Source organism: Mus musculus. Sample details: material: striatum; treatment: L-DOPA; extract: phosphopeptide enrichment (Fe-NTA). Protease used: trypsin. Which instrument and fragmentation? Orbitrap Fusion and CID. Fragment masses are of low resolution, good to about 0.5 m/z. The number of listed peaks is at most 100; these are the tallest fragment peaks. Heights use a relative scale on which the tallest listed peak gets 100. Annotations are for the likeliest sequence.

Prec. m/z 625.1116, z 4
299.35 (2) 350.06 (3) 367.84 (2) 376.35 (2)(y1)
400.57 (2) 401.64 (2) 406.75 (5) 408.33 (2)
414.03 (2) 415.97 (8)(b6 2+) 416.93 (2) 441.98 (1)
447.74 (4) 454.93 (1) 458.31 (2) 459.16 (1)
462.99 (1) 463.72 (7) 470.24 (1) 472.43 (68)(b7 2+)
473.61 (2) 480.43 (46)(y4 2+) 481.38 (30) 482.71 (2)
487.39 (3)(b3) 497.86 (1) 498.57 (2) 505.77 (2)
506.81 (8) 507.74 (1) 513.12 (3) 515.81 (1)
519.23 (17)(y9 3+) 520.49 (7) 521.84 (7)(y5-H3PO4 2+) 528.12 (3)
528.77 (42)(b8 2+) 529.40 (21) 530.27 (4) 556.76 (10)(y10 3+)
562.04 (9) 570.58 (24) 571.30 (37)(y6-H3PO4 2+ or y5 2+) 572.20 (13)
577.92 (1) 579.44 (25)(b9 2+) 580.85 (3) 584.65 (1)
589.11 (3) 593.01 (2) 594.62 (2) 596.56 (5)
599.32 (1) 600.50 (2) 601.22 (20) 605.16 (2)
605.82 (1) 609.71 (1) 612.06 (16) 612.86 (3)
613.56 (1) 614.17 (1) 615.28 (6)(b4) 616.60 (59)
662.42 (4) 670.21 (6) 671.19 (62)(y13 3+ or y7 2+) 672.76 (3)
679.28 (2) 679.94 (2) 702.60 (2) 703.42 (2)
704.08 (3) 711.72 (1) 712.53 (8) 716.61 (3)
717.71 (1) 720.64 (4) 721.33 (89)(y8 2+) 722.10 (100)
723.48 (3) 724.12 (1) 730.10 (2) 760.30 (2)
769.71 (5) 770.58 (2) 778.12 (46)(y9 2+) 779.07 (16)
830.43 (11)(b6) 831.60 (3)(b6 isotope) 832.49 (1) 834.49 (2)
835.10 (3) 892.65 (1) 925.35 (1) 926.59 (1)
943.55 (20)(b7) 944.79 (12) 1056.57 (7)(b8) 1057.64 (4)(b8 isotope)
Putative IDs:
1. [TMT6plex]-GISQTNLITTVT[Phospho]PEK[TMT6plex]K[TMT6plex] | almost certain, 99%
Chemical formula: C99[13C]12H193N23[15N]3O35P; Monoisotopic mass: 2496.4173 Da; Matched intensity: 51%; Order taken from the database: G1-S3, T5-N6, T10-T12, P13-K15